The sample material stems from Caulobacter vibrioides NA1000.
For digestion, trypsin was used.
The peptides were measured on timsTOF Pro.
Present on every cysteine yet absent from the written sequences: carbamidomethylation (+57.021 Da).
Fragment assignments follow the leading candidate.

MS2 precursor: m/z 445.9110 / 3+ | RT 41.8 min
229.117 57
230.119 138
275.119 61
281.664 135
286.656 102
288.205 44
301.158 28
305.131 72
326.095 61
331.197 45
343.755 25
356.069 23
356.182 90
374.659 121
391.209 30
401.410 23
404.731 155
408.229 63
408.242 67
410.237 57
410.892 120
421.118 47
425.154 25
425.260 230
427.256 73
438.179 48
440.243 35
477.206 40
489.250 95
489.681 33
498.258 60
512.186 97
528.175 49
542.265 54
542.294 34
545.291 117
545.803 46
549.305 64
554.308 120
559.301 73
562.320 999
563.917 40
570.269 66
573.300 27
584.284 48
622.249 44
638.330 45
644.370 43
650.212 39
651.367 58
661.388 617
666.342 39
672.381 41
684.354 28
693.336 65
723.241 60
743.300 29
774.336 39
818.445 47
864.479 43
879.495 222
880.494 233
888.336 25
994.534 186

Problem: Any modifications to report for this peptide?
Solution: No modifications to list.

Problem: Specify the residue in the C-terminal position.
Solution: Arginine (R).

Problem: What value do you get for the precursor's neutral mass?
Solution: Subtract 1.00728 from the m/z and multiply the result by 3: 1334.711 Da.

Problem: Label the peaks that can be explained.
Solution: 562.320 is y_4, 661.388 is y_5, 880.494 is y_7 M+1, 425.260 is y_3, 879.495 is y_7, 994.534 is y_8, 404.731 is y_6++, 281.664 is y_4++, 554.308 is y_9++, 545.291 is y_4-NH3, 489.250 is y_8-NH3++, 408.242 is y_3-NH3, 229.117 is b_2, 331.197 is y_5++, 288.205 is y_2, 644.370 is y_5-NH3, 440.243 is y_7++

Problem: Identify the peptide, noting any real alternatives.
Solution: DLIDAFVHHLR
Assignment confidence: firm, 99%

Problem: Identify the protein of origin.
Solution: Beta-xylosidase II (xynB2, A0A0H3C931), residues 135 to 145.

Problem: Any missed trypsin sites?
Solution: The peptide contains none.